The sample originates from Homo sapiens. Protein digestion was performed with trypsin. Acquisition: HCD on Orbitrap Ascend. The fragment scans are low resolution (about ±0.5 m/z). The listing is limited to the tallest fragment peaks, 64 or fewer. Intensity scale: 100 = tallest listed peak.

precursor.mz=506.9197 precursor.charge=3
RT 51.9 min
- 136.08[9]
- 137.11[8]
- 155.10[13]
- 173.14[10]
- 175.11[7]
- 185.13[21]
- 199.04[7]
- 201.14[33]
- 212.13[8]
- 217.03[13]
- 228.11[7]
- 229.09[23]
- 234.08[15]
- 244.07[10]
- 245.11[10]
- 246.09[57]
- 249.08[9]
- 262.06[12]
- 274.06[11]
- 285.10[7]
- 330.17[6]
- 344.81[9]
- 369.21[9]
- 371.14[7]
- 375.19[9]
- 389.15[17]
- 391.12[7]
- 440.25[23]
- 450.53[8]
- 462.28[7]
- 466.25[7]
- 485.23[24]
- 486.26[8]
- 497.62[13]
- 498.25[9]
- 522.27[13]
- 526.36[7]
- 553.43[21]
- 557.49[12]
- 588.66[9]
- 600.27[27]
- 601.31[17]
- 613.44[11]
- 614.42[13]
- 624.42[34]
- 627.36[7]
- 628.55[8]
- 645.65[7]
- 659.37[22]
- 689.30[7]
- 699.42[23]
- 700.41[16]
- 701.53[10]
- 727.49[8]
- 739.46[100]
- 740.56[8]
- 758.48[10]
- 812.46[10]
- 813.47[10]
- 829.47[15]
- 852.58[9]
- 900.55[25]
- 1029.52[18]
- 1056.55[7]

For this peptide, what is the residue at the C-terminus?
That is lysine (K).

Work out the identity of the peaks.
155.10: y1 +K(+8)
212.13: y2 +G
375.19: y3 +Y
522.27: y4 +F
659.37: y5 +H
330.17: y5++
758.48: y6 +V
829.47: y7 +A
900.55: y8 +A
1029.52: y9 +E
588.66: y10++ +F
229.09: b2 +VE
246.09: b4++ +NF
812.46: y7-NH3
201.14: a2
462.28: a4
136.08: Imm-Y

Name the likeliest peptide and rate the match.
VENFEAAVHFYGK(+8)
Conf.: very strong

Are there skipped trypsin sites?
No missed cleavages.